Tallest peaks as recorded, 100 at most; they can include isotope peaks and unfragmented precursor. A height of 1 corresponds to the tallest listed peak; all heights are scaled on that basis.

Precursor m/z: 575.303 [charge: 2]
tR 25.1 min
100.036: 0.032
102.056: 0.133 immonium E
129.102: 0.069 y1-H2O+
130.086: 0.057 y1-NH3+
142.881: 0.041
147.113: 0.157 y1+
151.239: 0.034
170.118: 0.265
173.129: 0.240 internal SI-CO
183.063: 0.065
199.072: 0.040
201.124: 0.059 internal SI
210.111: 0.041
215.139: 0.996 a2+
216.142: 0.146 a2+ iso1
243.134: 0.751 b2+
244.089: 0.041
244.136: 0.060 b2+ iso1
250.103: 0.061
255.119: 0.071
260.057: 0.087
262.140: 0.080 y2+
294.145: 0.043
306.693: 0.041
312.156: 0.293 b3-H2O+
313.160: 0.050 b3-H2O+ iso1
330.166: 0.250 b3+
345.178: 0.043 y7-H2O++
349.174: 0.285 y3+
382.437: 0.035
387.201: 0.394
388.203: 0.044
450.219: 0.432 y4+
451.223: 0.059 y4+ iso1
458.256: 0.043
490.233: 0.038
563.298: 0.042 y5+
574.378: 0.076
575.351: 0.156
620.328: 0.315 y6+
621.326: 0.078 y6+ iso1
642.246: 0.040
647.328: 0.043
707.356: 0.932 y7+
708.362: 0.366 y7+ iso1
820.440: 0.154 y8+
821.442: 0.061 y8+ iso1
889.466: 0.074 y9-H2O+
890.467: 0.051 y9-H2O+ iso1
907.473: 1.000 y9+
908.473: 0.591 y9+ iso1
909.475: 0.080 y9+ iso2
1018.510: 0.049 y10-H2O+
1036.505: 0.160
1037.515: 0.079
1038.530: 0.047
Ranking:
- LESISGITSDK [99%]
Mods: none | Calculated mass: 1148.5925 Da | Intensity explained: 80% | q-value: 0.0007 | Protein match: Ribonuclease Y (rny, Q18BJ3) | Organism: Clostridioides difficile

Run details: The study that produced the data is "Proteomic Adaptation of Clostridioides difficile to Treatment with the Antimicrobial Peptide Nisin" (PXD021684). Organism of origin: Clostridioides difficile 630. Conditions of this sample: strain: 630Δerm; genotype: wild type; material: cells; medium: brain heart infusion; treatment: none (control, before nisin); time: 0 min; extract: membrane fraction; method: Q Exactive, top10 DDA. Cleaved with trypsin. Method used for fragmentation: HCD.